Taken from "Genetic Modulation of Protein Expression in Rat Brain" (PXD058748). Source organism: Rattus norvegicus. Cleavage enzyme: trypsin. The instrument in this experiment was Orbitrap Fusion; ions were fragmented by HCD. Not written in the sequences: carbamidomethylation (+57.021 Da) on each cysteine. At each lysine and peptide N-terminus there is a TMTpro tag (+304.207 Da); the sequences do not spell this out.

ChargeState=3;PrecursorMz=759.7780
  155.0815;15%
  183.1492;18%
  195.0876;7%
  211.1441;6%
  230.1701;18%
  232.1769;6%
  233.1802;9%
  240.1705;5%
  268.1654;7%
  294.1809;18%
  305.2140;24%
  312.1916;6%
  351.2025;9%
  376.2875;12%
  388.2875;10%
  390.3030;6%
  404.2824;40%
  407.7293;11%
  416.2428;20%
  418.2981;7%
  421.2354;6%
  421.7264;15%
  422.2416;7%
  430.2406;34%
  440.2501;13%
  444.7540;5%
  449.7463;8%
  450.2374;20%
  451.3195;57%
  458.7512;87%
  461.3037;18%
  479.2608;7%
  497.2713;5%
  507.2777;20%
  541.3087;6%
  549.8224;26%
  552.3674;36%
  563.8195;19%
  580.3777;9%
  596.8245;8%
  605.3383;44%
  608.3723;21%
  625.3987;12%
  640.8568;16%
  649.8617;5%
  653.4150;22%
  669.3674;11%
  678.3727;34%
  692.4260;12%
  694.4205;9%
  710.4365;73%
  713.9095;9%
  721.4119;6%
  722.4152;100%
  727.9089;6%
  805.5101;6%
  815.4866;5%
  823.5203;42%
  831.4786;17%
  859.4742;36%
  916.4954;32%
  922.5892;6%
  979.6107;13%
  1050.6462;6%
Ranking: {"VGFNHGPLTAGVIGTTK": 0.99}
PTMs: only the fixed ones; Formula: C91[13C]14H171N23[15N]4O28; Calculated mass: 2276.3138 Da; Cleavages seen: 16 of 16; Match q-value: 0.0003; From protein: Adenylate cyclase type 9 (Adcy9, M0R5U4); Protein positions: 1185-1201; Taxon: Rattus norvegicus; Observed mass: 2276.312 Da; Residues whose order the peaks leave open: none
Labelled peaks:
mz,ion
451.3195,y1
552.3674,y2
653.4150,y3
710.4365,y4
823.5203,y5
922.5892,y6
979.6107,y7
1050.6462,y8
404.2824,b1
461.3037,b2
608.3723,b3
722.4152,b4
859.4742,b5
430.2406,b5^2
916.4954,b6
458.7512,b6^2
507.2777,b7^2
563.8195,b8^2
649.8617,b10^2
678.3727,b11^2
727.9089,b12^2
692.4260,y4-18
805.5101,y5-18
421.2354,b5-18^2
421.7264,b5-17^2
449.7463,b6-18^2
450.2374,b6-17^2
605.3383,b9-18^2
640.8568,b10-18^2
669.3674,b11-18^2
376.2875,a1
580.3777,a3
694.4205,a4
831.4786,a5
155.0815,int. GP
183.1492,int. PL-28
195.0876,int. HG
211.1441,int. PL
268.1654,int. GPL
294.1809,int. PLT-18
312.1916,int. PLT
440.2501,int. PLTAG
305.2140,tag ion